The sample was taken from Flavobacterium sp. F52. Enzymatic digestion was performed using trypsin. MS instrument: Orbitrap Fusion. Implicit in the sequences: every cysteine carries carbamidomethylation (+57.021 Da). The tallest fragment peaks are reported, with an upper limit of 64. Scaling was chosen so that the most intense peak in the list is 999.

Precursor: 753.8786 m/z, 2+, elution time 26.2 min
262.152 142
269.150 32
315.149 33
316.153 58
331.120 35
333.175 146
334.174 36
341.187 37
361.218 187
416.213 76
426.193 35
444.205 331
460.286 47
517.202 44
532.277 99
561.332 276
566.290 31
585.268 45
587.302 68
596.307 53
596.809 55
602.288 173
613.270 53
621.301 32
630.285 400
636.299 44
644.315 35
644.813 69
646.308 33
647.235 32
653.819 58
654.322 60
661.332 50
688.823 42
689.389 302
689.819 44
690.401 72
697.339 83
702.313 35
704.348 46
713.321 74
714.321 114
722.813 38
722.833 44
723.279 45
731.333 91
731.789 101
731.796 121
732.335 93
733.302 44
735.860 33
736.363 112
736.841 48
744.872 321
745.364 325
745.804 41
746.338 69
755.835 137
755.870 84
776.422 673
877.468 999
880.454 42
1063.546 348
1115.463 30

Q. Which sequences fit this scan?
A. ISDQWTSQTVVSR
Est. probability: 99%

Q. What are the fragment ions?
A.
- 262.152: y2
- 361.218: y3
- 416.213: a4
- 426.193: b4-H2O
- 444.205: b4
- 460.286: y4
- 517.202: internal SDQW
- 532.277: y9++
- 561.332: y5
- 587.302: y10-H2O++
- 596.307: y10++
- 596.809: y10++ isotope
- 602.288: a5
- 630.285: b5
- 644.813: y11-H2O++
- 653.819: y11++
- 654.322: y11++ isotope
- 688.823: y12-NH3++
- 689.389: y6
- 697.339: y12++
- 713.321: b6-H2O
- 731.333: b6
- 744.872: precursor-H2O++
- 745.364: precursor-NH3++
- 776.422: y7
- 877.468: y8
- 1063.546: y9